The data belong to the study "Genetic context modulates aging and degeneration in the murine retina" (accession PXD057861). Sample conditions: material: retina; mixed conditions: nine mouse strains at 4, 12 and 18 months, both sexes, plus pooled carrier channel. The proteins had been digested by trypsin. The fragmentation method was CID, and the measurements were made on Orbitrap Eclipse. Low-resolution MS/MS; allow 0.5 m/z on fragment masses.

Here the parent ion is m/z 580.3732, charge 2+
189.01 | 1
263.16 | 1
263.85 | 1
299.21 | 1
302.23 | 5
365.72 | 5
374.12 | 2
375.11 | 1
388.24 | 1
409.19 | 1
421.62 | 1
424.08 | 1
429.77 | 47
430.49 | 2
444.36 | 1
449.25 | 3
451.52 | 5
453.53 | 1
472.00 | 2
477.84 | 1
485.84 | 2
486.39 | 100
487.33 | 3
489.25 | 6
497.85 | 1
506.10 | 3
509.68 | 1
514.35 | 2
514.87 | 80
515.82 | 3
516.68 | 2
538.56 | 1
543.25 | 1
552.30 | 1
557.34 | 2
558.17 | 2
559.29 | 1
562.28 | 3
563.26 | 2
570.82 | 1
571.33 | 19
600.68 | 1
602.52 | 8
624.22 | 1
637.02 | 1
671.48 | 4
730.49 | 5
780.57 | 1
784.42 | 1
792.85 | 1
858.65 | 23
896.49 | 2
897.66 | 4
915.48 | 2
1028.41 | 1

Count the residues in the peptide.
8 residues.

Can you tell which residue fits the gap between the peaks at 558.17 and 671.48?
Measured gap 113.31 versus residue mass 113.08: a match to leucine or isoleucine (L/I).

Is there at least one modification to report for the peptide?
Yes - a TMTpro tag on the N-terminus.

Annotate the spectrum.
ion	m/z
y3 +LGL	302.23
y5 +QQ	558.17
y6 +L	671.48
b2 +(tmtpro)-AI	489.25
b3 +L	602.52
b4 +Q	730.49
b5 +Q	858.65
prec-H2O++	571.33

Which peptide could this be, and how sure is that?
  (tmtpro)-AILQQLGL [almost certain, 99%]